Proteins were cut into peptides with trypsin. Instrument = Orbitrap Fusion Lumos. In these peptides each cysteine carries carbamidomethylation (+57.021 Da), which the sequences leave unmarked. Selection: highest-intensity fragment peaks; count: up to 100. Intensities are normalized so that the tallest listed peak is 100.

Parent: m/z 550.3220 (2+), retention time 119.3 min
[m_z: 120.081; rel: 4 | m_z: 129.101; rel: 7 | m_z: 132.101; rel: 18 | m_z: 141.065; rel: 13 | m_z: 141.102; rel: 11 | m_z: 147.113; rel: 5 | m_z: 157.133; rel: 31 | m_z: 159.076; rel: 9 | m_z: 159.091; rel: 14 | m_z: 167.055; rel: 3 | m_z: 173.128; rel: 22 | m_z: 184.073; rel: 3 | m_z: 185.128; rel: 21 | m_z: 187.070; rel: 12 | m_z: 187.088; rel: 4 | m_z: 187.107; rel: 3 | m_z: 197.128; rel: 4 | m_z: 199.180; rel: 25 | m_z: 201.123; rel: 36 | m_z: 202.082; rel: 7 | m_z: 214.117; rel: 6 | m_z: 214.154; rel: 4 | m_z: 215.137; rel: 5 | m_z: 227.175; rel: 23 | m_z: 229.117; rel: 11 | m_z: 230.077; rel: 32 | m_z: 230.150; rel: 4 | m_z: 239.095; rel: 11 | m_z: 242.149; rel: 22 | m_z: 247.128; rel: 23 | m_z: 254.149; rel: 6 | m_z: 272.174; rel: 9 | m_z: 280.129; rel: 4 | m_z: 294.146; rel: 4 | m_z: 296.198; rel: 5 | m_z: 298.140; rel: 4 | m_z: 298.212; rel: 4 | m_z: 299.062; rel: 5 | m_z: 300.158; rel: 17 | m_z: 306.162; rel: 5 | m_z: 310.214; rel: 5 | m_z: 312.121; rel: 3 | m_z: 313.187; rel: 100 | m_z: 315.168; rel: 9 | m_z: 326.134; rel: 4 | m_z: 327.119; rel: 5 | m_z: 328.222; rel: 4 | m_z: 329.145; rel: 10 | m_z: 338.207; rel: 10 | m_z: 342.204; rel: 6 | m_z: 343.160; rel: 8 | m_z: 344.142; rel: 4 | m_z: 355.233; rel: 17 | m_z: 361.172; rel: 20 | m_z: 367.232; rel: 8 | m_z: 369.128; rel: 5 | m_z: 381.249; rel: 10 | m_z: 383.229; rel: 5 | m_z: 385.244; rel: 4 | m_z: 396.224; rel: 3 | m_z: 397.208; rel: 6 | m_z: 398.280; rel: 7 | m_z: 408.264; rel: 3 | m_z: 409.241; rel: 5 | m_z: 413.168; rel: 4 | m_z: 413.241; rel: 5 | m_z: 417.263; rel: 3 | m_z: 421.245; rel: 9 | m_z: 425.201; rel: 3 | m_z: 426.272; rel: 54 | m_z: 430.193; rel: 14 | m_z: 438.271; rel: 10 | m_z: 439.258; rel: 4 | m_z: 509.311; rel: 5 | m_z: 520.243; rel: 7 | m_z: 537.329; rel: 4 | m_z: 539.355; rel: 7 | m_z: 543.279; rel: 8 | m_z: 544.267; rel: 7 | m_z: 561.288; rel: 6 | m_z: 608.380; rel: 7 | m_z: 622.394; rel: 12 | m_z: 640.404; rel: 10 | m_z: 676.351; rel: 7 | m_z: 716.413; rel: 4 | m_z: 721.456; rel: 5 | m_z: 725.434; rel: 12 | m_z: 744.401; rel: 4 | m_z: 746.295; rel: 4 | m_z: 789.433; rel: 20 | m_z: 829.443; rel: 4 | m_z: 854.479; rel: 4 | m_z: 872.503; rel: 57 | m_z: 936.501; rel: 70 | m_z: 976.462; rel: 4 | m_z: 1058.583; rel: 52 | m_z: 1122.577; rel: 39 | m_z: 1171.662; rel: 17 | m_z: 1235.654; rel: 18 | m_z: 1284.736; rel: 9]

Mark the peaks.
ion	m/z
y1	132.101
y2	247.128
y3	361.172
y5	561.288
b2	185.128
b3	313.187
b4	426.272
b5	539.355
b6	640.404
y2-18	229.117
y3-18	343.160
y3-17	344.142
y5-18	543.279
y5-17	544.267
b4-18	408.264
b4-17	409.241
b6-18	622.394
b7-18	721.456
a2	157.133
internal-LLT-18	310.214
internal-TVN	315.168
internal-LLT	328.222
internal-VND	329.145
internal-IQL	355.233
internal-TVND	430.193

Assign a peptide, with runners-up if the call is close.
AIQLLTVNDL
ID confidence: 0.99